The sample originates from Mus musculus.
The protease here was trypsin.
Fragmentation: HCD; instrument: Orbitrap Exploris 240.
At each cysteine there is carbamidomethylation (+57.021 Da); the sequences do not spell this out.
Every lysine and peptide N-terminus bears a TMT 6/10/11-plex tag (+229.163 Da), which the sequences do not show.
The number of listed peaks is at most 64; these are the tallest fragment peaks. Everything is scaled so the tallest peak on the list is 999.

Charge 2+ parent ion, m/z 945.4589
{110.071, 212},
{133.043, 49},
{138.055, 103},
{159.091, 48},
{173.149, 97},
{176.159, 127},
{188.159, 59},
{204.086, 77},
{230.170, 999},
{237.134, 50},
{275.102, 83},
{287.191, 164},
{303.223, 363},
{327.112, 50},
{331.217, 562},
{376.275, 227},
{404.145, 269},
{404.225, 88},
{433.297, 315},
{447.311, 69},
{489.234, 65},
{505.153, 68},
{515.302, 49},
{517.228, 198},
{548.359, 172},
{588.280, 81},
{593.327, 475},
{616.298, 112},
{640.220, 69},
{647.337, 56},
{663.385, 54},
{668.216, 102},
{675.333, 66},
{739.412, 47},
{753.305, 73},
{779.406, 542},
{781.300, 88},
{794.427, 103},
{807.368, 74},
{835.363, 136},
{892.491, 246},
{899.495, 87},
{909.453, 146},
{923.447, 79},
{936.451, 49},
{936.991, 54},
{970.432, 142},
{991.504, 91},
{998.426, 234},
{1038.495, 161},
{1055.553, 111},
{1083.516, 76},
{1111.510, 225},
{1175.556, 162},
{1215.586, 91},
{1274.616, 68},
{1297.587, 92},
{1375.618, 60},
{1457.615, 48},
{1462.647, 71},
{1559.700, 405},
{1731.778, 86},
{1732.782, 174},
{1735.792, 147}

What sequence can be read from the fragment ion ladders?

A precursor at m/z 945.4589 with charge 2+ means a neutral mass of 1888.903 Da.

y series (read from the C-terminus; start 19.018, water plus a proton):
y1 376.275: +357.257 = K(+229.16)
y2 433.297: +57.022 = G
y3 593.327: +160.030 = C(+57.02)
y4 779.406: +186.079 = W
y5 892.491: +113.085 = L/I
y6 1055.553: +163.062 = Y
y7 1215.586: +160.033 = C(+57.02)
y8 1375.618: +160.032 = C(+57.02)
y9 1462.647: +87.029 = S
y10 1559.700: +97.053 = P
From the final y ion to the full peptide (MH+): 330.21 = T with the terminal +229.16

b series, reading in from the N-terminus, initial value a proton (1.007):
b1 331.217: +330.210 = T with the terminal +229.16
b3 515.302: +184.085 = a mass that would fit P + S
b4 675.333: +160.031 = C(+57.02)
b5 835.363: +160.030 = C(+57.02)
b6 998.426: +163.063 = Y
b7 1111.510: +113.084 = L/I
b8 1297.587: +186.077 = W
b9 1457.615: +160.028 = C(+57.02)
The gap from the last b ion to the whole peptide (MH+, less water) is 414.28, which corresponds to a mass that would fit G + K(+229.16)

The match is the peptide TPSCCYLWCGK. Its calculated mass is 1888.904 Da. The ladders do not distinguish L from I.

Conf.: high
Matched peaks:
133.04,Imm-C(cam)
159.09,Imm-W
230.17,tag ion
303.22,a1
331.22,b1
376.28,y1
433.30,y2
505.15,internal PSCC
515.30,b3
593.33,y3
647.34,a4
668.22,internal PSCCY
675.33,b4
779.41,y4
781.30,internal PSCCYL
807.37,a5
835.36,b5
892.49,y5
936.45,prec-H2O(2+)
970.43,a6
998.43,b6
1055.55,y6
1083.52,a7
1111.51,b7
1215.59,y7
1297.59,b8
1375.62,y8
1457.62,b9
1462.65,y9
1559.70,y10